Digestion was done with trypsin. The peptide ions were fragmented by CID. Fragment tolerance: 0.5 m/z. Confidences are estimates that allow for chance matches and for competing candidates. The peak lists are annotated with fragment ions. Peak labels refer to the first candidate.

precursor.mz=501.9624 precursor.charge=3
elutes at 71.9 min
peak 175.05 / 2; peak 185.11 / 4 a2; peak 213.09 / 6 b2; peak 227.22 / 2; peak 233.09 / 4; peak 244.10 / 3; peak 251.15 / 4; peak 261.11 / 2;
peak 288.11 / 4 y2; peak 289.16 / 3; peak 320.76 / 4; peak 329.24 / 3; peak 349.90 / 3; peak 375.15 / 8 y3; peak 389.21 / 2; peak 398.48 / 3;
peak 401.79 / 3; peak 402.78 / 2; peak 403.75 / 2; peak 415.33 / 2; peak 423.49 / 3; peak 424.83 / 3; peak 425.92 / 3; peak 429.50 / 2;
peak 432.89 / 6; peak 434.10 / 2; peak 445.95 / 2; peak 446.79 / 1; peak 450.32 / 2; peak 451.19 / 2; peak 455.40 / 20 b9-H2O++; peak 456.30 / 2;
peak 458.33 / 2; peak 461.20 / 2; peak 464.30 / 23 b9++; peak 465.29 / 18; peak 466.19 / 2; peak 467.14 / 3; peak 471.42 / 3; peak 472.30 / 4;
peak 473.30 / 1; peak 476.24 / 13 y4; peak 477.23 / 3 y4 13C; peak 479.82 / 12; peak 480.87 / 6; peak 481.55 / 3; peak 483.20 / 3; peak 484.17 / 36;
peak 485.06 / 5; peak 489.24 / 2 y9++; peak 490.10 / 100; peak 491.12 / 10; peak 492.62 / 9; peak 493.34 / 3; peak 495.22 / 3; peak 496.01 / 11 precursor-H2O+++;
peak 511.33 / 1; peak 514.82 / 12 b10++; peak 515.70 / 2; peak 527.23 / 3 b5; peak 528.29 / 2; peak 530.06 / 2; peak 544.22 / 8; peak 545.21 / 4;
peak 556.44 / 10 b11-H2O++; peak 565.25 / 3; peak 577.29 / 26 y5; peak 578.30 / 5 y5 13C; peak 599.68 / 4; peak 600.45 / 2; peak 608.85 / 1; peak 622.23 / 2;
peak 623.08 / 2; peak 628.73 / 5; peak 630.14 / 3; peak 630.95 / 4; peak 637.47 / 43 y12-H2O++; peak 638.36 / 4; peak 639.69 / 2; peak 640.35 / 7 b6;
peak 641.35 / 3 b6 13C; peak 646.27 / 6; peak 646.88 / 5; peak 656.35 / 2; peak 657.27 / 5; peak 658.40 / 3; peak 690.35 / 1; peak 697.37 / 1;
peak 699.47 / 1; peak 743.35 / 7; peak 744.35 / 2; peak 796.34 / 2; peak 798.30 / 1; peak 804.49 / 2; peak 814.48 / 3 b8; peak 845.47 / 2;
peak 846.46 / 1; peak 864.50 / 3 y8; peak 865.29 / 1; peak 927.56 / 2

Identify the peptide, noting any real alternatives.
LVSQVISSLTTSLR, secure

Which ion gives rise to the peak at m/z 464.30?
The ion at m/z 464.30 is b9++, corresponding to the first 9 residues (LVSQVISSL), charge 2+.

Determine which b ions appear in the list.
b2, b5, b6, b8, b9 and b10.

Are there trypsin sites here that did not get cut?
No missed cleavages.